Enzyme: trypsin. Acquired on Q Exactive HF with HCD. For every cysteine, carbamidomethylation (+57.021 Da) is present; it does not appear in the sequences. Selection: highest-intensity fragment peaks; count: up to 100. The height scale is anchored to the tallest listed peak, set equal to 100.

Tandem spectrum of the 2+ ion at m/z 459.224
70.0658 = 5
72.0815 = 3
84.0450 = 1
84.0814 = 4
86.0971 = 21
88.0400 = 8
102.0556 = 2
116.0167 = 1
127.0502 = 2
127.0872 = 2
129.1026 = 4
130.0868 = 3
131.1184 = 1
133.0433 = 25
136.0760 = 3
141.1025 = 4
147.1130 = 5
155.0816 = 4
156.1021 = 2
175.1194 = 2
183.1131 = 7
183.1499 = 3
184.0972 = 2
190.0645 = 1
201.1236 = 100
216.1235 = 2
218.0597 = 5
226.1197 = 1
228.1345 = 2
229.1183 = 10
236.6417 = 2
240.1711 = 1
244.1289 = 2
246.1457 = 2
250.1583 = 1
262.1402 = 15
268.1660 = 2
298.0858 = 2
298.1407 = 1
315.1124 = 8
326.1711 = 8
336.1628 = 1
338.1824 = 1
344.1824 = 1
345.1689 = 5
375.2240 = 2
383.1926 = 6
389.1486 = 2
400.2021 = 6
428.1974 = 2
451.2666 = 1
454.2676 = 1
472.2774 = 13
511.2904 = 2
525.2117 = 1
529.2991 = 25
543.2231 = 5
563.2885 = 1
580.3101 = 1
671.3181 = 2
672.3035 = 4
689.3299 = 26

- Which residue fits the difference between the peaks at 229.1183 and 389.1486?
  Here the gap is 160.0303, a match for cysteine (C) with carbamidomethylation with its residue mass of 160.0306.

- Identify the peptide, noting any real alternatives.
    DLCGPLDK | very high

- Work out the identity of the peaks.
  70.0658 = immonium P, 84.0814 = immonium K-NH3, 86.0971 = immonium L/I, 88.0400 = a1, 127.0872 = internal-GP-CO, 129.1026 = y1-H2O, 130.0868 = y1-NH3, 133.0433 = immonium C(cam), 147.1130 = y1, 155.0816 = internal-GP, 190.0645 = internal-CG-CO, 201.1236 = a2, 218.0597 = internal-CG, 229.1183 = b2, 236.6417 = y4^2, 244.1289 = y2-H2O, 262.1402 = y2, 268.1660 = internal-GPL, 315.1124 = internal-CGP, 326.1711 = internal-PLD, 336.1628 = y6-H2O^2, 345.1689 = y6^2, 375.2240 = y3, 383.1926 = internal-GPLD, 389.1486 = b3, 428.1974 = internal-LCGP, 454.2676 = y4-H2O, 472.2774 = y4, 511.2904 = y5-H2O, 525.2117 = b5-H2O, 529.2991 = y5, 543.2231 = b5, 671.3181 = y6-H2O, 672.3035 = y6-NH3, 689.3299 = y6